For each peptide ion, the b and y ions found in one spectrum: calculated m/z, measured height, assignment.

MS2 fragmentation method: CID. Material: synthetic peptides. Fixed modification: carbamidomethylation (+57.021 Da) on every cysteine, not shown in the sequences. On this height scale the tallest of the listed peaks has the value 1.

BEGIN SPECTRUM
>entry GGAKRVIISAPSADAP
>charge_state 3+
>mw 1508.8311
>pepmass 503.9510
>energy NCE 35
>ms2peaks
186.087:0.01 "b3"
187.108:0.01 "y2"
285.180:0.01 "b6^2+"
302.135:0.01 "y3"
314.182:0.01 "b4"
373.172:0.01 "y4"
398.264:0.01 "b8^2+"
441.780:0.06 "b9^2+"
460.204:0.02 "y5"
470.283:0.01 "b5"
477.298:0.04 "b10^2+"
525.825:0.01 "b11^2+"
557.257:0.01 "y6"
569.341:0.05 "b12^2+"
569.352:0.05 "b6"
598.835:0.01 "y12^2+"
604.859:0.06 "b13^2+"
628.294:0.01 "y7"
662.373:0.12 "b14^2+"
662.883:0.10 "y13^2+"
682.436:0.01 "b7"
697.891:0.86 "b15^2+"
698.401:1.00 "y14^2+"
715.326:0.01 "y8"
726.912:0.01 "y15^2+"
795.520:0.01 "b8"
828.410:0.01 "y9"
882.552:0.01 "b9"
953.589:0.01 "b10"
1040.562:0.01 "y11"
1050.642:0.01 "b11"
END SPECTRUM

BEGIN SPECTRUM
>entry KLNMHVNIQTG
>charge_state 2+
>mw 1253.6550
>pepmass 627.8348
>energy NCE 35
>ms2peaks
177.087:0.01 "y2"
242.186:0.03 "b2"
305.146:0.06 "y3"
356.229:0.04 "b3"
362.202:0.01 "b6^2+"
418.230:0.03 "y4"
419.224:0.04 "b7^2+"
450.224:0.01 "y8^2+"
475.766:0.10 "b8^2+"
487.270:0.05 "b4"
507.245:0.01 "y9^2+"
532.273:0.07 "y5"
539.795:1.00 "b9^2+"
590.319:0.81 "b10^2+"
631.341:0.01 "y6"
723.397:0.24 "b6"
768.400:0.07 "y7"
837.440:0.13 "b7"
899.440:0.02 "y8"
950.524:0.38 "b8"
1013.483:0.03 "y9"
1078.583:0.08 "b9"
1126.567:0.03 "y10"
1179.630:0.01 "b10"
END SPECTRUM

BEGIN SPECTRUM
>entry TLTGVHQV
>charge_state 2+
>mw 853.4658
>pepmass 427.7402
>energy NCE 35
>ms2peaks
118.086:0.01 "y1"
215.139:0.32 "b2"
241.640:0.01 "y4^2+"
246.145:0.01 "y2"
270.150:0.01 "y5^2+"
305.171:0.01 "b6^2+"
316.187:0.06 "b3"
320.674:0.07 "y6^2+"
369.201:0.03 "b7^2+"
373.208:0.01 "b4"
377.216:0.01 "y7^2+"
383.204:0.08 "y3"
472.277:0.02 "b5"
482.272:0.03 "y4"
539.294:0.14 "y5"
609.336:0.01 "b6"
640.341:1.00 "y6"
737.394:0.01 "b7"
753.425:0.01 "y7"
END SPECTRUM

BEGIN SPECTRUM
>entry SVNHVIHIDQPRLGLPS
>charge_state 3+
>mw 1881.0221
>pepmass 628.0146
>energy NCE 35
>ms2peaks
187.108:0.01 "b2"
203.103:0.08 "y2"
269.143:0.01 "b5^2+"
301.151:0.01 "b3"
316.187:0.01 "y3"
370.227:0.01 "y7^2+"
373.208:0.01 "y4"
394.214:0.07 "b7^2+"
434.256:0.01 "y8^2+"
438.210:0.01 "b4"
450.756:0.04 "b8^2+"
486.292:0.01 "y5"
508.270:0.12 "b9^2+"
537.278:0.04 "b5"
548.311:0.01 "y10^2+"
572.299:0.07 "b10^2+"
616.841:0.02 "y11^2+"
620.825:0.01 "b11^2+"
642.393:0.01 "y6"
650.362:0.03 "b6"
673.383:0.02 "y12^2+"
698.876:0.01 "b12^2+"
722.917:0.03 "y13^2+"
739.446:0.09 "y7"
755.418:0.01 "b13^2+"
783.929:0.05 "b14^2+"
787.421:0.05 "b7"
791.447:0.06 "y14^2+"
840.471:1.00 "b15^2+"
848.468:0.12 "y15^2+"
867.505:0.05 "y8"
898.002:0.02 "y16^2+"
900.505:0.01 "b8"
982.532:0.07 "y9"
1015.532:0.02 "b9"
1095.616:0.02 "y10"
1143.591:0.02 "b10"
1232.675:0.01 "y11"
1345.759:0.01 "y12"
1509.828:0.01 "b13"
END SPECTRUM

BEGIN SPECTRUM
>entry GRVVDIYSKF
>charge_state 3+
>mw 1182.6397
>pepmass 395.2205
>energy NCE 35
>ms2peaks
157.103:0.01 "b3^2+"
166.086:0.07 "y1"
191.110:0.01 "y3^2+"
206.637:0.01 "b4^2+"
214.130:0.01 "b2"
264.150:0.07 "b5^2+"
272.642:0.46 "y4^2+"
294.181:0.03 "y2"
313.198:0.03 "b3"
320.692:0.72 "b6^2+"
329.184:0.22 "y5^2+"
381.213:0.54 "y3"
386.697:0.15 "y6^2+"
402.224:0.28 "b7^2+"
412.267:0.07 "b4"
436.232:0.01 "y7^2+"
445.740:0.03 "b8^2+"
485.766:0.01 "y8^2+"
509.788:0.10 "b9^2+"
527.294:0.40 "b5"
544.277:1.00 "y4"
563.816:0.03 "y9^2+"
640.378:0.37 "b6"
657.361:0.04 "y5"
772.388:0.01 "y6"
803.441:0.01 "b7"
871.456:0.01 "y7"
890.473:0.01 "b8"
END SPECTRUM